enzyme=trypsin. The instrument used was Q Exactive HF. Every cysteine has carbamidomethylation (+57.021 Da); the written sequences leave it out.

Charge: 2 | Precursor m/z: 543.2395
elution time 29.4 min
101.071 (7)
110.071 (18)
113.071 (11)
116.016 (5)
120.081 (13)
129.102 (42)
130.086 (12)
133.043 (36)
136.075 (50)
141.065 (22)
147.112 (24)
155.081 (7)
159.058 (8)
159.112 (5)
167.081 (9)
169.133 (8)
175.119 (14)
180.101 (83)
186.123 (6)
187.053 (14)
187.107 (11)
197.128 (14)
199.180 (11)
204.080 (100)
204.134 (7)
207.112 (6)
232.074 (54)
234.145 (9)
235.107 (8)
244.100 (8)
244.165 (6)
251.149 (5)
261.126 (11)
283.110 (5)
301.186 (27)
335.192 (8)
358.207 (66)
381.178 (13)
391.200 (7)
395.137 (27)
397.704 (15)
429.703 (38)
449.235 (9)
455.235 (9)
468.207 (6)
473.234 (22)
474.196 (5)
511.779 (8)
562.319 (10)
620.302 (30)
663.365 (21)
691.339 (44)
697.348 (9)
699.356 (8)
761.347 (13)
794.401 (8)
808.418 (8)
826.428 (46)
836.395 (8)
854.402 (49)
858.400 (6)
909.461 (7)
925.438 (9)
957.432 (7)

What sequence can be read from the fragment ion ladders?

Precursor neutral mass is 1084.464 Da (m/z 543.2395, charge state 2+).

From a start of water plus a proton (19.018), the y ions read from the C-terminal end:
y1 147.112: +128.094 = K
y2 204.134: +57.022 = G
y3 301.186: +97.052 = P
y4 358.207: +57.021 = G
y5 473.234: +115.027 = D
y6 620.302: +147.068 = F
y7 691.339: +71.037 = A
y8 854.402: +163.063 = Y
y9 925.438: +71.036 = A
Subtracting the last y ion from MH+: 160.03 = C(+57.02)

Here is the b series, read from the N-terminus and starting from a proton (1.007):
b2 232.074: +231.067 = possibly A + C(+57.02)
b3 395.137: +163.063 = Y

The matched peptide is CAYAFDGPGK, calculated mass 1084.465 Da.

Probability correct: 99%
Assigned peaks: imm F = 120.081 | y1-H2O+ = 129.102 | y1-NH3+ = 130.086 | a1+ = 133.043 | imm Y = 136.075 | y1+ = 147.112 | int(GP) = 155.081 | y2-H2O+ = 186.123 | y2-NH3+ = 187.107 | a2+ = 204.080 | y2+ = 204.134 | int(AY-CO) = 207.112 | b2+ = 232.074 | int(AY) = 235.107 | y3+ = 301.186 | y4+ = 358.207 | b3+ = 395.137 | y5+ = 473.234 | y6+ = 620.302 | y7+ = 691.339 | y8-H2O+ = 836.395 | y8+ = 854.402 | y9+ = 925.438